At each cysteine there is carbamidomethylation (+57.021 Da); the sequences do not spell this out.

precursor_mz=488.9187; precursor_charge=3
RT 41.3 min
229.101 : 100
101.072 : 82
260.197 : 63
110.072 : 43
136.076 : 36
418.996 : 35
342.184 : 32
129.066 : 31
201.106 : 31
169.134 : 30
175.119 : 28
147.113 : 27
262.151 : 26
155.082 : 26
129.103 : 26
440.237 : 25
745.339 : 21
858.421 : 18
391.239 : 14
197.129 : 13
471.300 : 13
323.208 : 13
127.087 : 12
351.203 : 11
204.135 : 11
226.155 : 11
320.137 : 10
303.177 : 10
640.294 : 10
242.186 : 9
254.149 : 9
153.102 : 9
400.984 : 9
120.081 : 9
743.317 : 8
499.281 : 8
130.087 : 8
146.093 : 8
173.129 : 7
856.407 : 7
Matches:
* GAQPGPVLSW(+31.99)HQR	high
Modified residues: dioxidation on W10; Molecular formula: C64H97N21O19; Monoisotopic mass: 1463.7270 Da; Precursor mass error: +5.0 ppm; Share of listed intensity explained: 32%; Cleavages seen: 6 of 12; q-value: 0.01; Protein match: Receptor-like cytoplasmic kinase 1 (CARK1, Q9LUT0); Location: 161-173; Taxon: Arabidopsis thaliana; Measured neutral mass: 1463.734 Da; Order not shown by the fragments: G1-A2, Q3-V7, S9-W10
Annotation:
  101.07 a_2
  110.07 immonium H
  129.07 b_2
  175.12 y_1
  440.24 y_3
  745.34 y_5
  858.42 y_6
  351.20 internal PGPV
  303.18 y_2
  640.29 y_4-H2O
  254.15 internal GPV

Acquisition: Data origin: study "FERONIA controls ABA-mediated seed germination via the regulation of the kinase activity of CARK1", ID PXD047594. The sample under study is from Arabidopsis thaliana. Sample conditions: material: immunoprecipitated protein; extract: immunoprecipitation, tryptic digest. The peptides result from digestion with trypsin. Acquired on Q Exactive HF with HCD.